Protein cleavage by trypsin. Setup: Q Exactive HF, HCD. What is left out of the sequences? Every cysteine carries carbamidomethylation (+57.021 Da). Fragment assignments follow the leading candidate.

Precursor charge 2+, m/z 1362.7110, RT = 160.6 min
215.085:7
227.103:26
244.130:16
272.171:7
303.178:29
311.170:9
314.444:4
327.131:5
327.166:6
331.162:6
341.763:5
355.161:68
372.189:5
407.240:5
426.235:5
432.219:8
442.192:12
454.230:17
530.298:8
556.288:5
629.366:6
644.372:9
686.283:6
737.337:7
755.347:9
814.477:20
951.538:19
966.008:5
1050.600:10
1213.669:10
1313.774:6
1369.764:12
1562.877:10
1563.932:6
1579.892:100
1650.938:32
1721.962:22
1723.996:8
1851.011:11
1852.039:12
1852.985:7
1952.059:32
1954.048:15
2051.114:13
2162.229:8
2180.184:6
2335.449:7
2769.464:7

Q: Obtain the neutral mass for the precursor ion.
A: M = (m/z − 1.00728) × 2 = 2723.407 Da.

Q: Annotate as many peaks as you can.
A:
y3 303.178
y4 432.219
y6 644.372
y8 814.477
y9 951.538
y10 1050.600
y11 1213.669
y13 1369.764
y15 1579.892
y16 1650.938
y17 1721.962
y18 1851.011
y19 1952.059
y20 2051.114
y15-NH3 1562.877
b2-H2O 215.085
b7-H2O 755.347
int(PE) 227.103
int(PEQ) 355.161
int(VHGL) 407.240
int(SPEQ) 442.192
int(PEQV) 454.230
int(PLGVY) 530.298
int(PLGVYV) 629.366

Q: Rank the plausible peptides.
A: MTSPEQVTEAAPLGVYVHGLVLEGAR (confidence 99%)

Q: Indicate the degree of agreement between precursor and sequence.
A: Compared with the calculated m/z (1362.7049), the error amounts to +4.5 ppm.

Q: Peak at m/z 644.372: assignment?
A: Ion y6 is the peak at m/z 644.372: the last 6 residues (VLEGAR), charge 1+.

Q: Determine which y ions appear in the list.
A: y3, y4, y6, y8, y9, y10, y11, y13, y15, y16, y17, y18, y19 and y20.